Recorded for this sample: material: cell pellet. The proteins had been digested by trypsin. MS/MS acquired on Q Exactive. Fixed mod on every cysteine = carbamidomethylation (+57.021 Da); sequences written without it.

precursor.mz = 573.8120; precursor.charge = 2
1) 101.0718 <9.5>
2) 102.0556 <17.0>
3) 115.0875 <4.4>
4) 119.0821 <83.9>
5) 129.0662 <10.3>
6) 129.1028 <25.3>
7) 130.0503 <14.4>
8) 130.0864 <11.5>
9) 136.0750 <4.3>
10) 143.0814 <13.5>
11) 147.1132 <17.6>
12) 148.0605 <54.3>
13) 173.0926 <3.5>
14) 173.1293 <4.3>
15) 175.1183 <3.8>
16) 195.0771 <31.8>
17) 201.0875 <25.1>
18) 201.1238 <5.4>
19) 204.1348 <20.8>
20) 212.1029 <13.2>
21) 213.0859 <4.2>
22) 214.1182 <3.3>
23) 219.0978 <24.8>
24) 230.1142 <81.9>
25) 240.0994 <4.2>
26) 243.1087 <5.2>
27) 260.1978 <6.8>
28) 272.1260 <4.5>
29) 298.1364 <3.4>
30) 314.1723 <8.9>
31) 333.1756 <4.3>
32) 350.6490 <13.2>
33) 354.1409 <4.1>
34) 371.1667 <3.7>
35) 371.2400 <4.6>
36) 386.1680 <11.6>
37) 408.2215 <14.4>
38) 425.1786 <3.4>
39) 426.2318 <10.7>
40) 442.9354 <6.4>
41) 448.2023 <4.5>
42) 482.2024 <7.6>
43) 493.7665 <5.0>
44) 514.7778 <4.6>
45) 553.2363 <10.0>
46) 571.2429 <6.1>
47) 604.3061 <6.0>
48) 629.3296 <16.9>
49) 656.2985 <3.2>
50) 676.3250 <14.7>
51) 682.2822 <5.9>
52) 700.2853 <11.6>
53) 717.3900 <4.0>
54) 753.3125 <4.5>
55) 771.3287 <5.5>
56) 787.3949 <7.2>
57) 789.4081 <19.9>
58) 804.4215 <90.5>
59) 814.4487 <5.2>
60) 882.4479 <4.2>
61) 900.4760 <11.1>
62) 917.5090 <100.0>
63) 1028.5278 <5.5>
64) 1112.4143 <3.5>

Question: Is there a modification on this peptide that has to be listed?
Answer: No, nothing to report.

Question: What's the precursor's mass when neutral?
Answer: The expression (m/z − 1.00728) × 2 evaluates to 1145.609 Da.

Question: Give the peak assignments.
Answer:
147.1132 y1+
204.1348 y2+
333.1756 y3+
448.2023 y4+
604.3061 y5+
717.3900 y6+
804.4215 y7+
917.5090 y8+
230.1142 b2+
814.4487 b7+
129.1028 y1-H2O+
130.0864 y1-NH3+
787.3949 y7-NH3+
900.4760 y8-NH3+
514.7778 y9-NH3++
212.1029 b2-H2O+
213.0859 b2-NH3+
173.1293 int(IS-CO)
201.1238 int(IS)
101.0718 imm(Q)
102.0556 imm(E)

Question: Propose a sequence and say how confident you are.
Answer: TQISIRDEGK
Estimated probability: 0.99

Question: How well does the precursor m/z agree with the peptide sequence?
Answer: +4.7 ppm, based on a calculated m/z of 573.8093.

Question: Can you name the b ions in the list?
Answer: b2 and b7.